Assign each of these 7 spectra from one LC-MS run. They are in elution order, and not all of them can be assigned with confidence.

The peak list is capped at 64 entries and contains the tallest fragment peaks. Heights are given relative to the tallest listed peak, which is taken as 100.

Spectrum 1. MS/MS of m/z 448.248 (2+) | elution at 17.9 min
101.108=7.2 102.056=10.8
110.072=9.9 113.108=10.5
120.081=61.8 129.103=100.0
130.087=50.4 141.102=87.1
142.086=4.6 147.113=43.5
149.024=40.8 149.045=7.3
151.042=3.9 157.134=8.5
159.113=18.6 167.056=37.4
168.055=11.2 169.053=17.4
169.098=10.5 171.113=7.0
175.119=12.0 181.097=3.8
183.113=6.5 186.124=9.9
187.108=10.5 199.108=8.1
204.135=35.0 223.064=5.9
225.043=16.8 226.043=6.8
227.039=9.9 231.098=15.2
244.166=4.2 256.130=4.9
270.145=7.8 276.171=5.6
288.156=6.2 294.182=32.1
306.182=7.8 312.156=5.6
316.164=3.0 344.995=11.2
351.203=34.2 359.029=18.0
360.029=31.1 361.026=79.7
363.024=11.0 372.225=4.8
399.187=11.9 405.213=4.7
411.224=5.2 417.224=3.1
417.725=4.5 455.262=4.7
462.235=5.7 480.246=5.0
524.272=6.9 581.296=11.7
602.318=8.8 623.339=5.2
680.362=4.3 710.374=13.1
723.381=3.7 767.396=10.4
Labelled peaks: y1 +K (147.113), y2 +F (294.182), y4 +TE (524.272), y5 +V (623.339), y6 +S (710.374), b1 +[Carbamidomethyl]-K (186.124), b3 +SV (372.225), b5 +TE (602.318), y1-H2O (129.103), y1-NH3 (130.087), y2-H2O (276.171), y3-H2O (405.213), b2-NH3 (256.130), b4-H2O (455.262), internal SVT-H2O (270.145), internal SVT (288.156), immonium K (101.108), immonium E (102.056), immonium F (120.081)
Assignment: [Carbamidomethyl]-KSVTEFK
Probability: 40%
Other contenders: K[Carbamidomethyl]SVTEFK (prob. 30%)

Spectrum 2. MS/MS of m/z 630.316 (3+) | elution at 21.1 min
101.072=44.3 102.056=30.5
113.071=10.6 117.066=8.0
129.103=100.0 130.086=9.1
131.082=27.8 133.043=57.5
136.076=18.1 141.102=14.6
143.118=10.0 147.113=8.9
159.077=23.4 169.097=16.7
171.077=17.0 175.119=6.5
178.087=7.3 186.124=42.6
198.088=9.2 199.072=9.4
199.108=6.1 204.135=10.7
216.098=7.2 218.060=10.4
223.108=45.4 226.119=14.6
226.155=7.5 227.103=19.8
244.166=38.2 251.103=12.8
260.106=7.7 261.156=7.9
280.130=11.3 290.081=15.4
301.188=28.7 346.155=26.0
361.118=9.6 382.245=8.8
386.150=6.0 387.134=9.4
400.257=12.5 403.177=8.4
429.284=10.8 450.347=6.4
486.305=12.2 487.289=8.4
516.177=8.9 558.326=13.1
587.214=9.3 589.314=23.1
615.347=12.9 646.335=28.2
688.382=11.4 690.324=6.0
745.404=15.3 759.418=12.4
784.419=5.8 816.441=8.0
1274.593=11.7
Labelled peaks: y1 +K (147.113), y2 +P (244.166), y3 +K[Carbamidomethyl] (429.284), y4 +G (486.305), y5 +C[Carbamidomethyl] (646.335), y6 +V (745.404), y7 +A (816.441), b2 +AS (159.077), b3 +G (216.098), b6 +TKL (558.326), b8 +PE (784.419), y1-H2O (129.103), y1-NH3 (130.086), y2-H2O (226.155), b3-H2O (198.088), a2 (131.082), internal C[Carbamidomethyl]EA (361.118), internal PEC[Carbamidomethyl] (387.134), internal GTKL (400.257), internal C[Carbamidomethyl]GK[Carbamidomethyl] (403.177), internal PEC[Carbamidomethyl]E (516.177), internal PEC[Carbamidomethyl]EA (587.214), immonium E (102.056), immonium C(cam) (133.043)
Assignment: ASGTKLPEC[Carbamidomethyl]EAVC[Carbamidomethyl]GK[Carbamidomethyl]PK
Probability: 60%
Other contenders: ASGTK[Carbamidomethyl]LPEC[Carbamidomethyl]EAVC[Carbamidomethyl]GKPK (prob. 5%)

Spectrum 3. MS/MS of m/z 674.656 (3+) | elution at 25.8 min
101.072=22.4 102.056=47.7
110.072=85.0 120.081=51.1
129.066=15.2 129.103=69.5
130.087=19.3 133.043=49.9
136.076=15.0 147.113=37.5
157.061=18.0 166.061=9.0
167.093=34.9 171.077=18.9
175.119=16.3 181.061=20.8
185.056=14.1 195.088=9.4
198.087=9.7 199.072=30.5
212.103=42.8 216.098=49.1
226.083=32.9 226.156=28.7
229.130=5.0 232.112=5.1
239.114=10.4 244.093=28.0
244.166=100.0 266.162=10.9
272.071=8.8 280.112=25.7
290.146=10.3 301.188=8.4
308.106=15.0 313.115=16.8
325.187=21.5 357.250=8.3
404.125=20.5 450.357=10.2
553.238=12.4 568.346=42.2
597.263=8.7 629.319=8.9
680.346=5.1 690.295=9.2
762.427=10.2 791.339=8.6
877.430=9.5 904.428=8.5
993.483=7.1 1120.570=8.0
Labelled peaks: y1 +K (147.113), y2 +P (244.166), y3 +L (357.250), y5 +PN (568.346), y6 +H[Carbamidomethyl] (762.427), y9 +KDD (1120.570), y10^2 +H (629.319), b2 +NE (244.093), b3 +C[Carbamidomethyl] (404.125), y1-H2O (129.103), y1-NH3 (130.087), y2-H2O (226.156), b2-H2O (226.083), a2 (216.098), internal PN (212.103), internal TH (239.114), internal HK (266.162), internal C[Carbamidomethyl]F-CO (280.112), internal C[Carbamidomethyl]F (308.106), internal PNL (325.187), internal KDDH[Carbamidomethyl] (553.238), immonium E (102.056), immonium H (110.072), immonium F (120.081), immonium C(cam) (133.043)
Assignment: NEC[Carbamidomethyl]FLTHKDDH[Carbamidomethyl]PNLPK
Probability: 70%
Other contenders: -

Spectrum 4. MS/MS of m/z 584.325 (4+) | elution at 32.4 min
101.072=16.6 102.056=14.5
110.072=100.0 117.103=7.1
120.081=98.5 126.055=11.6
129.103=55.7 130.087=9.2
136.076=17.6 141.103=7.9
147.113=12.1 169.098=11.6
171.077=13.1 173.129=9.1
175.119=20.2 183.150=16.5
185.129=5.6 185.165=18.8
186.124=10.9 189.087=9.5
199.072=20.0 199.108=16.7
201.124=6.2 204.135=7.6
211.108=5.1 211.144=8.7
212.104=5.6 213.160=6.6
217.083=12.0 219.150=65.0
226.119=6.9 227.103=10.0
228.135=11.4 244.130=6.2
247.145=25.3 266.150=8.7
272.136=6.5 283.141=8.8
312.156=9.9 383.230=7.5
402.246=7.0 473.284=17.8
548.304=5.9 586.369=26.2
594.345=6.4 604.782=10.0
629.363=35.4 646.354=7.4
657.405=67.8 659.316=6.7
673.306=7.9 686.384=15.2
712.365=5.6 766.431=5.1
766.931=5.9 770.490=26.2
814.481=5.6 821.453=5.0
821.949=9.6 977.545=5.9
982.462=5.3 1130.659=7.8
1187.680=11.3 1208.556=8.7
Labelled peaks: y1 +K (147.113), y6 (629.363), y7 +K[Carbamidomethyl] (814.481), y8 +Y (977.545), y10 +PI (1187.680), y10^2 (594.345), y13^2 +TDK (766.431), b2 +ES (217.083), y1-H2O (129.103), y1-NH3 (130.087), y14-H2O^2 (821.453), y14-NH3^2 (821.949), b2-H2O (199.072), b3-H2O (312.156), a1 (102.056), a2 (189.087), internal PGQ (283.141), immonium Q (101.072), immonium F (120.081), immonium Y (136.076), y13^2 13C (766.931)
Assignment: ESLVFVQTDKPIYK[Carbamidomethyl]PGQTVK
Probability: 40%
Other contenders: -

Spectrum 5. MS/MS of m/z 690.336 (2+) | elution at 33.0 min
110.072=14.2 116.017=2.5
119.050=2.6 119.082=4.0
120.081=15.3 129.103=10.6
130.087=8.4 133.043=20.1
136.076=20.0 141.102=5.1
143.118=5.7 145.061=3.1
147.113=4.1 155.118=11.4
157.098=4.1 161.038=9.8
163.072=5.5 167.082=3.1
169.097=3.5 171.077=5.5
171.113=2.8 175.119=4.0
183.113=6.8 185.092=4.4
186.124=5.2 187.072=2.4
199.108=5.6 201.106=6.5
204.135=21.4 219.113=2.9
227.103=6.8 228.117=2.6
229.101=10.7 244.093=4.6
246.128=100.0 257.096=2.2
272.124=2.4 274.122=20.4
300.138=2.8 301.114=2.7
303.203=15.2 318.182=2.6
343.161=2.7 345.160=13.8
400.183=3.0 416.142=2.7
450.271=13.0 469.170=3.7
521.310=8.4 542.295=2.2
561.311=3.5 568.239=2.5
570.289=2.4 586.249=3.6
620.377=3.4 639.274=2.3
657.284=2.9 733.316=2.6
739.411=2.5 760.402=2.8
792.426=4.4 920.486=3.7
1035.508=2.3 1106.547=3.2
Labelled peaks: none made
Assignment: unidentified

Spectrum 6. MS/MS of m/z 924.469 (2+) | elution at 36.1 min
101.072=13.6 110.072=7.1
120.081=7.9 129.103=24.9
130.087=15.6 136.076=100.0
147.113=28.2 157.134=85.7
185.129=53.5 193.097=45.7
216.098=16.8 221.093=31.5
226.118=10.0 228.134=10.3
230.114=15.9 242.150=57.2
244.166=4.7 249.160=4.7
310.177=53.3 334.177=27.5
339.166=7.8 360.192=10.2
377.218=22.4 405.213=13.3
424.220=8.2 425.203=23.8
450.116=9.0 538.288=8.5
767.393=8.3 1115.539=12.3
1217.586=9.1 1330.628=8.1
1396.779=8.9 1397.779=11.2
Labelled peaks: y1 +K (147.113), y2 +Y (310.177), y3 +N[Deamidated] (425.203), y4 +L (538.288), y6 +TQ (767.393), y9 +GYQ (1115.539), y11 +NT (1330.628), b2 +AI (185.129), b3 +G (242.150), b4 +Y (405.213), y1-H2O (129.103), y1-NH3 (130.087), a2 (157.134), a4 (377.218), internal GY-CO (193.097), internal NT (216.098), internal GY (221.093), internal LN (228.134), internal QT (230.114), internal IGY (334.177), immonium Q (101.072), immonium Y (136.076)
Assignment: AIGYLNTGYQTQLN[Deamidated]YK
Probability: 99%
Other contenders: -
Calculated mass: 1846.9101 Da | Bonds covered: 10 of 15 | Source protein: Alpha-2-macroglobulin (A2M, F6RI47) | Position in protein: 1007-1022

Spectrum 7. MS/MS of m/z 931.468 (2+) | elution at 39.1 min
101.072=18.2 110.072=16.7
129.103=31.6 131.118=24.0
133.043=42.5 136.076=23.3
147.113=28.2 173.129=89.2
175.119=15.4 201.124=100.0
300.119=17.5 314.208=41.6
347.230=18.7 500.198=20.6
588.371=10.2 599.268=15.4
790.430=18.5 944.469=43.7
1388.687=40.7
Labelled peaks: y1 +K (147.113), y3 +SL (347.230), y5 +QL (588.371), y7 +SD (790.430), y13 (1388.687), b2 +SL (201.124), b3 +L (314.208), y1-H2O (129.103), a2 (173.129), internal PSD (300.119), internal PSDAE (500.198), internal PSDAEV (599.268), immonium Q (101.072), immonium C(cam) (133.043)
Assignment: SLLC[Carbamidomethyl]PSDAEVSDQLSLK
Probability: 90%
Other contenders: -
Calculated mass: 1860.9139 Da | Bonds covered: 7 of 16 | Source protein: Alpha-2-macroglobulin (A2M, F6RI47) | Position in protein: 921-937 | Cleavage: one end was not made by the enzyme

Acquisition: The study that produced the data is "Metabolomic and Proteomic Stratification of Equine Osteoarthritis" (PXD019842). Taxon: Equus caballus. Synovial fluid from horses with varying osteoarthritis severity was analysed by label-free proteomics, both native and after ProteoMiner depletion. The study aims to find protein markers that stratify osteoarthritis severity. Sample conditions: material: synovial fluid; extract: native (no depletion). Proteolysis: trypsin. The peptides were measured on Q Exactive.